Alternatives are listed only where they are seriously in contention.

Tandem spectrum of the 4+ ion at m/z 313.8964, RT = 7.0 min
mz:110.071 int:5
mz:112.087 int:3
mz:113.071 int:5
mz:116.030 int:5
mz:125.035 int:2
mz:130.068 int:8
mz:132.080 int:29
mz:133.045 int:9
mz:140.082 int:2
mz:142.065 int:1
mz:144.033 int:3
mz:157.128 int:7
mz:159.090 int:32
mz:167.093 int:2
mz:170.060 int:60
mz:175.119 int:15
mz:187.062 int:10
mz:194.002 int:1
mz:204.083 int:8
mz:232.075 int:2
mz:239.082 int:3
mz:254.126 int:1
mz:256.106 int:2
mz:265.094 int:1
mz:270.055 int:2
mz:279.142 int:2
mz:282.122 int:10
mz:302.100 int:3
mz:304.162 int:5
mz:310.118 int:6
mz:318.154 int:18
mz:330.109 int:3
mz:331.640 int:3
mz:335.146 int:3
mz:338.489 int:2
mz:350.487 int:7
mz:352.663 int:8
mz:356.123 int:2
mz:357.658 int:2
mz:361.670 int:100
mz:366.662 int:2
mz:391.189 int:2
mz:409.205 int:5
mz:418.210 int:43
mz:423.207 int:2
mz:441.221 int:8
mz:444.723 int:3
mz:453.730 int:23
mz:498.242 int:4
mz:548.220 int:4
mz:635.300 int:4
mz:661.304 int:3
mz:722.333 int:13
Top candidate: WC(+57.02)ALSH(+57.02)HER
Est. probability: 0.50
Other candidates: WC(+57.02)ALSHH(+57.02)ER - 0.25
The fragments leave the site open.
Measured neutral mass: 1251.556 Da
Explained peaks under the best match:
- y5(2+), 361.670
- y6(2+), 418.210
- imm(W), 159.090
- y7(2+), 453.730
- y4(2+), 318.154
- y1, 175.119
- y5, 722.333
- int(SH(+57.02)), 282.122
- y3, 441.221
- y5-18(2+), 352.663
- y6-18(2+), 409.205
- y2, 304.162
- imm(H), 110.071
- int(SH(+57.02)HE), 548.220
- y4, 635.300
- y7-18(2+), 444.723
- imm(R-17), 112.087
- y3-18, 423.207
- y6(3+), 279.142
- int(C(+57.02)A), 232.075
- int(SH(+57.02)-28), 254.126

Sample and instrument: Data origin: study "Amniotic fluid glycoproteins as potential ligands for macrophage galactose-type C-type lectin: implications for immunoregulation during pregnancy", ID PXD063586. Derived from Homo sapiens. The study tests whether human amniotic fluid glycoproteins bind the macrophage galactose-type C-type lectin (MGL, CLEC10A), a possible immunoregulatory route during pregnancy. Amniotic fluid proteins were isolated by MGL pull-down and by the GalNAc-binding lectins WFL and VVL, and identified by LC-MS/MS. MGL-isolated proteins were also separated by gel into fractions. Cleavage enzyme: trypsin. Instrument of acquisition: Orbitrap Exploris 480.